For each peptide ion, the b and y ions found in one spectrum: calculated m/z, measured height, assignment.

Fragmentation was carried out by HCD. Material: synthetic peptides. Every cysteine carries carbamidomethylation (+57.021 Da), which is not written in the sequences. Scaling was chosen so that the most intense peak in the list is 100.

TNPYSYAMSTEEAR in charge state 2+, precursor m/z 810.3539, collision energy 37
1144.494, 100.0 y10
894.399, 66.7 y8
823.361, 56.9 y7
1057.462, 53.8 y9
216.098, 39.9 b2
1307.557, 37.0 y11
692.321, 35.4 y6
246.156, 34.4 y2
175.119, 29.5 y1
1404.610, 25.6 y12
375.199, 15.6 y3
605.289, 12.1 y5
504.241, 5.8 y4

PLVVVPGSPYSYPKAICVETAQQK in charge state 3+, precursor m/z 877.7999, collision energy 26
409.281, 100.0 b4
310.213, 85.6 b3
1062.525, 84.4 y19^2
211.144, 72.6 b2
508.349, 45.5 b5
1112.059, 15.1 y20^2
1161.594, 11.1 y21^2
1372.725, 9.9 y12
941.972, 9.5 y16^2
1211.128, 5.7 y22^2
963.456, 5.4 y8
575.315, 5.1 y5
686.866, 4.1 y12^2
403.230, 4.1 y3
704.357, 3.9 y6
275.171, 3.5 y2
474.267, 3.3 y4
1147.578, 3.1 y10
1076.541, 2.9 y9
605.402, 2.6 b6
1013.999, 2.6 y18^2
985.488, 2.3 y17^2
803.426, 2.2 y7
147.113, 2.1 y1
1535.789, 2.0 y13
749.456, 1.2 b8
768.398, 1.2 y13^2

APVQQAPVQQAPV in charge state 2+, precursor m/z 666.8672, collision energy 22
215.139, 100.0 y2
1118.595, 39.8 b11
524.283, 29.3 b5
595.320, 10.7 b6
286.176, 9.2 y3
791.441, 6.4 b8
1047.558, 5.1 b10
919.500, 4.9 b9
396.224, 3.5 b4
738.414, 2.8 y7
414.235, 1.7 y4
268.166, 1.6 b3
542.293, 1.5 y5
169.097, 1.2 b2
1065.569, 0.8 y10
809.452, 0.7 y8
692.373, 0.3 b7
937.510, 0.2 y9
118.086, 0.1 y1

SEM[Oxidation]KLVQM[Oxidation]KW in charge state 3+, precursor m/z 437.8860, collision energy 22
548.288, 100.0 y8^2
217.082, 23.6 b2
612.809, 17.5 y9^2
608.286, 15.4 y4
605.296, 10.7 b5
205.097, 9.7 y1
474.770, 8.0 y7^2
480.228, 6.7 y3
707.354, 4.5 y5
554.280, 3.7 b9^2
304.647, 3.4 y4^2
352.686, 2.8 b6^2
333.192, 2.8 y2
354.181, 2.6 y5^2
492.212, 2.6 b4
364.117, 2.3 b3
704.365, 2.1 b6
303.152, 2.1 b5^2
820.439, 1.9 y6
416.715, 1.3 b7^2

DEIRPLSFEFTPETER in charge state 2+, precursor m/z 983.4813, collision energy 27
861.446, 100.0 y14^2
925.968, 68.4 y15^2
514.262, 20.8 b4
1452.701, 17.5 y12
175.119, 16.2 y1
405.209, 11.9 y3
879.421, 9.1 y7
1087.542, 8.9 b9
1335.658, 8.7 b11
631.305, 6.5 y5
1561.753, 6.3 b13
245.077, 4.2 b2
726.854, 3.2 y12^2
732.352, 2.9 y6
1234.610, 2.5 b10
1008.463, 2.4 y8
1155.532, 2.1 y9
1242.564, 1.9 y10
668.333, 1.5 b11^2

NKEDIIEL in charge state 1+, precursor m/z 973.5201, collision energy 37
487.215, 100.0 b4
243.145, 65.8 b2
372.188, 61.1 b3
600.299, 52.1 b5

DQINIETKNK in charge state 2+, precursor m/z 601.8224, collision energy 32
244.093, 100.0 b2
846.468, 52.1 y7
959.552, 33.7 y8
619.341, 22.9 y5
732.425, 18.1 y6
490.298, 15.6 y4
357.177, 12.5 b3
261.156, 11.8 y2
480.280, 10.0 y8^2
471.220, 8.2 b4
584.304, 7.9 b5
389.251, 7.4 y3
147.113, 4.2 y1
544.309, 3.9 y9^2
423.738, 2.5 y7^2
1056.532, 1.2 b9
713.346, 0.5 b6

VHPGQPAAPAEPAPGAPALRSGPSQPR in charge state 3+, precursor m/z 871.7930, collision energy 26
1048.056, 100.0 y22^2
1189.122, 98.7 y25^2
928.492, 71.8 y19^2
237.135, 61.6 b2
779.926, 32.0 y16^2
519.267, 22.2 b5
964.011, 9.2 y20^2
758.394, 8.3 b8
999.529, 8.3 y21^2
1140.596, 7.6 y24^2
1112.085, 5.4 y23^2
687.357, 4.4 b7
879.966, 2.3 y18^2
1055.527, 2.2 b11
695.881, 2.2 y14^2
391.209, 1.8 b4
1320.670, 1.5 b14
175.119, 1.3 y1

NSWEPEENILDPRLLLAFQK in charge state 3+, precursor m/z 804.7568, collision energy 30
948.533, 100.0 y16^2
543.345, 40.0 y9^2
1085.683, 29.8 y9
388.162, 21.8 b3
1013.054, 17.1 y17^2
202.082, 7.9 b2
1106.094, 7.8 y18^2
517.204, 7.5 b4
835.485, 5.3 y14^2
493.277, 3.3 y4
900.007, 3.2 y15^2
770.964, 3.1 y13^2
422.240, 3.1 y3
275.171, 2.4 y2
1200.710, 2.3 y10
147.113, 2.2 y1
1313.794, 1.9 y11
657.401, 1.4 y11^2
606.361, 1.3 y5
713.943, 1.1 y12^2
600.859, 1.0 y10^2